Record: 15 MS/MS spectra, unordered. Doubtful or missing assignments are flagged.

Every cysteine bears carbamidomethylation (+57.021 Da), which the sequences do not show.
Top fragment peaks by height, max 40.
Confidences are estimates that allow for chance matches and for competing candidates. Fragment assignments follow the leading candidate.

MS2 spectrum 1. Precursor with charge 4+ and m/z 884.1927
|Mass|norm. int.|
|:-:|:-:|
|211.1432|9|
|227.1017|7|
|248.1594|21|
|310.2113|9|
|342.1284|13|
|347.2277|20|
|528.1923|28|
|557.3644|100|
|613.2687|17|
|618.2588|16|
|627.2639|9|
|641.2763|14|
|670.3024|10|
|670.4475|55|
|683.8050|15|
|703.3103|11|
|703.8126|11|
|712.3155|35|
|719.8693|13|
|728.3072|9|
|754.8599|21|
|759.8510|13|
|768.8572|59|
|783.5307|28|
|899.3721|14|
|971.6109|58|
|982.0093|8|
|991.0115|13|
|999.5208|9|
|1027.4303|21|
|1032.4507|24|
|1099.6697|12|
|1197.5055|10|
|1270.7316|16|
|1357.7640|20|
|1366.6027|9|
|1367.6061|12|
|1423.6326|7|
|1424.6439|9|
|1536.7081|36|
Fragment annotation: no assignments
Sequence: unassigned

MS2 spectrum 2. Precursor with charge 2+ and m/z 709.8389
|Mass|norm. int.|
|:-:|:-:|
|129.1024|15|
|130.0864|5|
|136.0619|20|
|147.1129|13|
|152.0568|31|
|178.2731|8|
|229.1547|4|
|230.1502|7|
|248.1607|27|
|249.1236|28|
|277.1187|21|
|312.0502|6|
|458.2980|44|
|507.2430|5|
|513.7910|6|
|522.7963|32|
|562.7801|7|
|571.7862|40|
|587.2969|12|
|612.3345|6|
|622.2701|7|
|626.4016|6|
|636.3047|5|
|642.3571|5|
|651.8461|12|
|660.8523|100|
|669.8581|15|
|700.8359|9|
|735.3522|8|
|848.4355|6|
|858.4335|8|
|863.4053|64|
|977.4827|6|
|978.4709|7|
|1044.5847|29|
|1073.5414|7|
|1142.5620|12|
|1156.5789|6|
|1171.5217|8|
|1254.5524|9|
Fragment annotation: [(129.1024, "y1-H2O"), (130.0864, "y1-NH3"), (147.1129, "y1"), (230.1502, "y2-H2O"), (248.1607, "y2"), (249.1236, "a2"), (277.1187, "b2"), (458.2980, "y4"), (522.7963, "y9-H3PO4^2"), (562.7801, "y9-H2O^2"), (571.7862, "y9^2"), (636.3047, "y10^2"), (660.8523, "precursor-H3PO4^2"), (700.8359, "precursor-H2O^2"), (863.4053, "b7-H3PO4"), (1044.5847, "y9-H3PO4"), (1073.5414, "b9-H3PO4"), (1142.5620, "y9"), (1171.5217, "b9"), (1254.5524, "b10-H2O")]
Sequence: FEPSRYT[Phospho]PLTK
Match confidence: very likely
Other contenders: FEPS[Phospho]RYTPLTK (long shot)
The peaks do not settle the modification site.
Error: -0.7 ppm; Share of listed intensity explained: 73%; Cleavages seen: 5 of 10

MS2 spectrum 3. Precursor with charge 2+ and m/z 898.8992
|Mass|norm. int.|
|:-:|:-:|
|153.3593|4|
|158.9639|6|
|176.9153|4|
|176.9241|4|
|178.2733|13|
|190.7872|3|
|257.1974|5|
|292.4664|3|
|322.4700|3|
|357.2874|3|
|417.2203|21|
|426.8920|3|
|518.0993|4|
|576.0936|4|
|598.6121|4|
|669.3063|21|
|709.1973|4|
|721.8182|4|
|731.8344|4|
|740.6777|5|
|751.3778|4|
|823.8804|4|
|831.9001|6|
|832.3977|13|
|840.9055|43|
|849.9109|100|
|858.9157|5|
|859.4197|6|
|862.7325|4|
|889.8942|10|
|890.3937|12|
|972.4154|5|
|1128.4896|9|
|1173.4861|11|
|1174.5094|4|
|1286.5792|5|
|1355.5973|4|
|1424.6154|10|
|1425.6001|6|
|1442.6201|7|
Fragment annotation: no assignments
Sequence: unassigned

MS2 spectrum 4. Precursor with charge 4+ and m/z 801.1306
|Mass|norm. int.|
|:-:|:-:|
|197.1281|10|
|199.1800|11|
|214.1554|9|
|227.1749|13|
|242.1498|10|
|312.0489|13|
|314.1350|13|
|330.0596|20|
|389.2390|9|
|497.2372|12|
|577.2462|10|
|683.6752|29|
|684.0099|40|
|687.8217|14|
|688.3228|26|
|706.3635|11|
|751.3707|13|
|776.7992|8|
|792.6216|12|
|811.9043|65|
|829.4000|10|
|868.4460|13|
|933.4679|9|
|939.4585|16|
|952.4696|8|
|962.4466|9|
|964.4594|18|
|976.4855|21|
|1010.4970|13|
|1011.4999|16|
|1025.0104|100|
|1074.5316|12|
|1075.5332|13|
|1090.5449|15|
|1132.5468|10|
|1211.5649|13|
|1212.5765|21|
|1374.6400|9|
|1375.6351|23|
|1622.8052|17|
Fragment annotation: no assignments
Sequence: not identified

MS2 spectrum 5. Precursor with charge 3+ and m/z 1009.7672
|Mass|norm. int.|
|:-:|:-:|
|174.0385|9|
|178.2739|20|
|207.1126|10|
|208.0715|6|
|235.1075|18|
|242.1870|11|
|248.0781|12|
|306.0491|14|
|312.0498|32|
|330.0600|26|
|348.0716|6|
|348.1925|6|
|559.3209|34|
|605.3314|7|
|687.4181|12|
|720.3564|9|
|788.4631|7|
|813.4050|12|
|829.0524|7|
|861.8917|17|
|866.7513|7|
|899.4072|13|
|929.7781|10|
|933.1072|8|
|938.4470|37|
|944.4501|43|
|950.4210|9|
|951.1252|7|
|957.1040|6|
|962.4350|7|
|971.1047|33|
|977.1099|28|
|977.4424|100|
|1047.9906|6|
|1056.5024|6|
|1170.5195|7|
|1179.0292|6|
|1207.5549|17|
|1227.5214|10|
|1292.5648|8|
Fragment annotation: no assignments
Sequence: no peptide assigned

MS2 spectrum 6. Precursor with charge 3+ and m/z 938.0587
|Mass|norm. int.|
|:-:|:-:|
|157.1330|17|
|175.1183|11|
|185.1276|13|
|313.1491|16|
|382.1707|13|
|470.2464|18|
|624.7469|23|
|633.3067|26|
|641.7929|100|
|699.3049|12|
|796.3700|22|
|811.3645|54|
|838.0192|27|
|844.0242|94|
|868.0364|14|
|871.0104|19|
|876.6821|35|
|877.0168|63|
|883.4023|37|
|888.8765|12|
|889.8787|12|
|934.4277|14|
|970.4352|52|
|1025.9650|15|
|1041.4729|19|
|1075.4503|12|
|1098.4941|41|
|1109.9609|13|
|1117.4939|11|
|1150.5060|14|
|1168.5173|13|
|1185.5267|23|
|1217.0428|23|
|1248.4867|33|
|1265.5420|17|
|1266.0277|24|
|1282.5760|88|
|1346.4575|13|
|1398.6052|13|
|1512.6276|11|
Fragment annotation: [(157.1330, "a2"), (175.1183, "y1"), (185.1276, "b2"), (313.1491, "int. PTN"), (470.2464, "y4"), (633.3067, "y5"), (641.7929, "y12^2"), (699.3049, "y13^2"), (796.3700, "y6"), (876.6821, "y25^3"), (877.0168, "y25^3 isotope"), (883.4023, "y7"), (934.4277, "y18^2"), (970.4352, "y8"), (1025.9650, "y21-H3PO4^2"), (1041.4729, "y9"), (1098.4941, "y10"), (1185.5267, "y11"), (1265.5420, "y12-NH3"), (1282.5760, "y12"), (1512.6276, "y14")]
Sequence: LAPTNS[Phospho]GGS[Phospho]GGKLDDPSGASSYYASHR
Match confidence: likely
Other contenders: LAPT[Phospho]NSGGS[Phospho]GGKLDDPSGASSYYASHR (long shot)
The peaks do not settle the modification site.

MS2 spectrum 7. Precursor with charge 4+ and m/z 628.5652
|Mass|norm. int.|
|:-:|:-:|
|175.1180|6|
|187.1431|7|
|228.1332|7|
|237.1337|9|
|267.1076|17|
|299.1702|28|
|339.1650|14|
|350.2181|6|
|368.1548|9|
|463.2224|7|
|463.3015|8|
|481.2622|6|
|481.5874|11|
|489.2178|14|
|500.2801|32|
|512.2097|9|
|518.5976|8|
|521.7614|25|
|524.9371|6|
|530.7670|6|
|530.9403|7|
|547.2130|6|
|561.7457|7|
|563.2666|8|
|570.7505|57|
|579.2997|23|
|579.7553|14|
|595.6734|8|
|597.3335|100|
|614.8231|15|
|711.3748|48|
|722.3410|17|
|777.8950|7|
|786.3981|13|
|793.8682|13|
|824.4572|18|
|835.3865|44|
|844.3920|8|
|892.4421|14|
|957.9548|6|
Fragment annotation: [(175.1180, "y1"), (228.1332, "int. LN"), (267.1076, "b2"), (299.1702, "y5^2"), (368.1548, "b3"), (481.2622, "b8^2"), (500.2801, "y4"), (563.2666, "b14^3"), (597.3335, "y5"), (614.8231, "b11-H3PO4^2"), (711.3748, "y6"), (793.8682, "b13^2"), (824.4572, "y7"), (835.3865, "b14-H2O^2"), (844.3920, "b14^2"), (957.9548, "b16^2")]
Sequence: HETPLNIRPTS[Phospho]PYTLNPPVER
Match confidence: very likely
Other contenders: HETPLNIRPT[Phospho]SPYTLNPPVER (long shot)
The peaks do not settle the modification site.
Error: -0.1 ppm; Share of listed intensity explained: 55%; Cleavages seen: 9 of 20

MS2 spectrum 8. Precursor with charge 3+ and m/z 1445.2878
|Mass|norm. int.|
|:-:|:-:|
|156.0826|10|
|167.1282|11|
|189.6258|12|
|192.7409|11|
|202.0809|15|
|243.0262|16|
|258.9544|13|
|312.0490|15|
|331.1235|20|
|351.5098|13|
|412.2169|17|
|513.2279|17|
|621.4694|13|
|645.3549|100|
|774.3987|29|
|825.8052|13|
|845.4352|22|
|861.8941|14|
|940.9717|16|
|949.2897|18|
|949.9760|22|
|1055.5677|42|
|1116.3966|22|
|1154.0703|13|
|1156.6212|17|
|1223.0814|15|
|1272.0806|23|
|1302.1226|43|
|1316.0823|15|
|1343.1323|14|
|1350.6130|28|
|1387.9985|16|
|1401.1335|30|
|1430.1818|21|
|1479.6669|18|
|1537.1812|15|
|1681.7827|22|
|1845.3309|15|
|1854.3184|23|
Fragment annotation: no assignments
Sequence: unidentified

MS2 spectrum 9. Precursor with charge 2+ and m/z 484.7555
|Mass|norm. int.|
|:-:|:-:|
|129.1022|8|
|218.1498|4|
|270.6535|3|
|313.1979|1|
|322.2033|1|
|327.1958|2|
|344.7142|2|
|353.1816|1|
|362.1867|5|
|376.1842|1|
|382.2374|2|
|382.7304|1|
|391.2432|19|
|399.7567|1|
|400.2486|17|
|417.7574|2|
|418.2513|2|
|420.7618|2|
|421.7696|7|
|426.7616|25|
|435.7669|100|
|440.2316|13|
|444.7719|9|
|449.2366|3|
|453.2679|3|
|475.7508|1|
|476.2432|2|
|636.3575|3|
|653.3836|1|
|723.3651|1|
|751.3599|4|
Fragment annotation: [(218.1498, "y2"), (270.6535, "b5-H3PO4^2"), (327.1958, "b6-H3PO4^2"), (376.1842, "b6^2"), (391.2432, "b7-H3PO4^2"), (400.2486, "y4-H2O"), (435.7669, "precursor-H3PO4^2"), (440.2316, "b7^2"), (453.2679, "b4-H3PO4"), (475.7508, "precursor-H2O^2"), (476.2432, "precursor-NH3^2"), (653.3836, "b6-H3PO4"), (723.3651, "a6"), (751.3599, "b6")]
Sequence: RRAS[Phospho]SLKA
Match confidence: likely
Other contenders: RRASS[Phospho]LKA (long shot)
The peaks do not settle the modification site.

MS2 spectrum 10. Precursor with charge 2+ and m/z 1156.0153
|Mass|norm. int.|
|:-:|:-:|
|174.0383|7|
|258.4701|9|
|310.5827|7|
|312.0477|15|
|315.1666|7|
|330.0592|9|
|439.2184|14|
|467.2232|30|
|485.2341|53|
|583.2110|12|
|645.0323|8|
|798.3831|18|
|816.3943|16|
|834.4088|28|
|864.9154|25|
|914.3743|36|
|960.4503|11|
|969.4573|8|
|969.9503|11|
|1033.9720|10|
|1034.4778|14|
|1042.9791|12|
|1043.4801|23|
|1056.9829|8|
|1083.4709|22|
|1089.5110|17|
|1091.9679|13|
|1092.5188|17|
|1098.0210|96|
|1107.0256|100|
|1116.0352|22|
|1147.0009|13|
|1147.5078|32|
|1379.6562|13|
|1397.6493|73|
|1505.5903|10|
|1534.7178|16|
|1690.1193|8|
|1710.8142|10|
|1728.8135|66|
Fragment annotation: [(315.1666, "b3"), (439.2184, "y3"), (485.2341, "b5-H3PO4"), (583.2110, "b5"), (816.3943, "y14^2"), (864.9154, "y15^2"), (914.3743, "b8"), (960.4503, "y8"), (969.4573, "b18-H3PO4^2"), (969.9503, "b18-H3PO4^2 isotope"), (1033.9720, "b19-H3PO4^2"), (1034.4778, "b19-H3PO4^2 isotope"), (1042.9791, "y19-H3PO4^2"), (1043.4801, "y19-H3PO4^2 isotope"), (1083.4709, "y19-NH3^2"), (1091.9679, "y19^2"), (1107.0256, "precursor-H3PO4^2"), (1147.0009, "precursor-H2O^2"), (1147.5078, "precursor-NH3^2"), (1379.6562, "y12-H2O"), (1397.6493, "y12"), (1534.7178, "y13"), (1710.8142, "y15-H2O"), (1728.8135, "y15")]
Sequence: KGEST[Phospho]PPHPPENLSSSFYEK
Match confidence: likely
Other contenders: KGES[Phospho]TPPHPPENLSSSFYEK (long shot)
The peaks do not settle the modification site.

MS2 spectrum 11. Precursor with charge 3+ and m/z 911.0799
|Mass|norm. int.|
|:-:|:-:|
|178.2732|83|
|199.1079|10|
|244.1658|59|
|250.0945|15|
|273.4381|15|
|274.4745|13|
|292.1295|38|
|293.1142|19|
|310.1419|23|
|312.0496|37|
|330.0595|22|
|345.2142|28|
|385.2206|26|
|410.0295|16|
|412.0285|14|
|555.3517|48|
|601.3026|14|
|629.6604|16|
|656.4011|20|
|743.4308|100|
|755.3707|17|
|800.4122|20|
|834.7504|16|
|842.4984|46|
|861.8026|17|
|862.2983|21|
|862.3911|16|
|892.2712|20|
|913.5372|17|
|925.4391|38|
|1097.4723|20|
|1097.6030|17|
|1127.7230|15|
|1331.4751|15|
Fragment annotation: no assignments
Sequence: none found

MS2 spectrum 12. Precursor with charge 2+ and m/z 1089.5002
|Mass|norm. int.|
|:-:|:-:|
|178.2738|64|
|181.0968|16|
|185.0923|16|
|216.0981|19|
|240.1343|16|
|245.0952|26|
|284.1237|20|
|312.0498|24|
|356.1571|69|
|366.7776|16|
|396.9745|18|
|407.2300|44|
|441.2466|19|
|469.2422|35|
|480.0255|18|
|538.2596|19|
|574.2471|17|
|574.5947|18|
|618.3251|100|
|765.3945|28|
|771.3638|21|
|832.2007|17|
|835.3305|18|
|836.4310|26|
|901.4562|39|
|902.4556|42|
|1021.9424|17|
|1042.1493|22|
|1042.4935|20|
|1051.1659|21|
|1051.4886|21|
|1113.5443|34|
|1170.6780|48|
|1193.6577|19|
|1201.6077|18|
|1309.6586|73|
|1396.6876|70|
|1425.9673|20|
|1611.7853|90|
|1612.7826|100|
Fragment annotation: [(185.0923, "int. SP"), (216.0981, "b2"), (356.1571, "b4-H3PO4"), (407.2300, "y3"), (469.2422, "b5-H3PO4"), (618.3251, "y5"), (765.3945, "y6"), (771.3638, "b8-H3PO4"), (836.4310, "y7"), (1113.5443, "y9"), (1309.6586, "y11"), (1396.6876, "y12"), (1611.7853, "y14"), (1612.7826, "y14 isotope")]
Sequence: TNS[Phospho]AISQSPVNYAFPNPYK
Match confidence: very likely
Other contenders: T[Phospho]NSAISQSPVNYAFPNPYK (long shot)
The peaks do not settle the modification site.
Error: +1.3 ppm; Share of listed intensity explained: 54%; Cleavages seen: 9 of 18

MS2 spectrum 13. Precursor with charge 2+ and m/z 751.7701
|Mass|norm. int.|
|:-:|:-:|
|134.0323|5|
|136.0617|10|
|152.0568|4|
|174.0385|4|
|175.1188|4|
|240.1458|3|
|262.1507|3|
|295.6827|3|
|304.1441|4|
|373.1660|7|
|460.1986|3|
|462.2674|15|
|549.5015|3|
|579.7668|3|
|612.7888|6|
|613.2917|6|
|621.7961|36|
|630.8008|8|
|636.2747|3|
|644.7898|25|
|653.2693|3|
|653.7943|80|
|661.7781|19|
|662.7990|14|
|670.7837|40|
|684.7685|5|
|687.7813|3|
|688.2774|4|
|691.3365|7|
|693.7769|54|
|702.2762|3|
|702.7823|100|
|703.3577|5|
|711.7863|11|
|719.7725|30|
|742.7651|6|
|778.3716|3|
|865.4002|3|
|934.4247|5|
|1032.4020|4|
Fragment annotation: [(175.1188, "y1"), (240.1458, "b2-CH4SO"), (262.1507, "y2"), (304.1441, "b2"), (373.1660, "b3-H3PO4"), (462.2674, "y4"), (691.3365, "y7"), (702.7823, "precursor-H3PO4^2"), (719.7725, "precursor-CH4SO^2"), (742.7651, "precursor-H2O^2"), (778.3716, "y8"), (865.4002, "y9"), (934.4247, "y10-H3PO4"), (1032.4020, "y10")]
Sequence: RM[Oxidation]S[Phospho]S[Phospho]SSGGDSISR
Match confidence: toss-up
Other contenders: RM[Oxidation]S[Phospho]SS[Phospho]SGGDSISR (toss-up); RM[Oxidation]S[Phospho]SSS[Phospho]GGDSISR (long shot)
The peaks do not settle the modification site.

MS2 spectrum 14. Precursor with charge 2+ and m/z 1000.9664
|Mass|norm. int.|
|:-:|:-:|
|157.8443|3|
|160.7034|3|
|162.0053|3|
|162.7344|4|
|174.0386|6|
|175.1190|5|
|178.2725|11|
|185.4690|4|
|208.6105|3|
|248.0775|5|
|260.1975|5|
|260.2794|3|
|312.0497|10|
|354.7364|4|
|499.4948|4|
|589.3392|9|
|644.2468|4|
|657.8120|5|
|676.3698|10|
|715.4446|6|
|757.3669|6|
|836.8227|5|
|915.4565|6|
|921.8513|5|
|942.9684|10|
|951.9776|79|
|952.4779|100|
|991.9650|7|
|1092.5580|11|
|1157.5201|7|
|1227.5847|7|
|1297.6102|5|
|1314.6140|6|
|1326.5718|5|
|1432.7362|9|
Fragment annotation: no assignments
Sequence: no reliable match

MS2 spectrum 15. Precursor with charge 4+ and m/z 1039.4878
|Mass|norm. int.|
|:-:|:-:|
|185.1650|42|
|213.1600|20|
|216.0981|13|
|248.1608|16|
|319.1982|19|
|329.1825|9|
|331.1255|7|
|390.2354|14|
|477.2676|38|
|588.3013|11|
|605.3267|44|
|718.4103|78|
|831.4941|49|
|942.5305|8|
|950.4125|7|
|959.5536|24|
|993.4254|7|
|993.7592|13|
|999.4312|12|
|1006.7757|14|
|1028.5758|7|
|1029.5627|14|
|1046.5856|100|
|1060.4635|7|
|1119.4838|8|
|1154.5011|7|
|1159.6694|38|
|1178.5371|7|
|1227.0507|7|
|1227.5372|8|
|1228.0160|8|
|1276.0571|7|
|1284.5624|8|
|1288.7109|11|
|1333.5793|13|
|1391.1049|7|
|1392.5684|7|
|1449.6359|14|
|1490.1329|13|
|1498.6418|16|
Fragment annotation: no assignments
Sequence: unidentified

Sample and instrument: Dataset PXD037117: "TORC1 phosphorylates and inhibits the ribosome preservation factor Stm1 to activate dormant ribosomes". The study's record names Saccharomyces cerevisiae and Homo sapiens. Acquired on Orbitrap Fusion Lumos.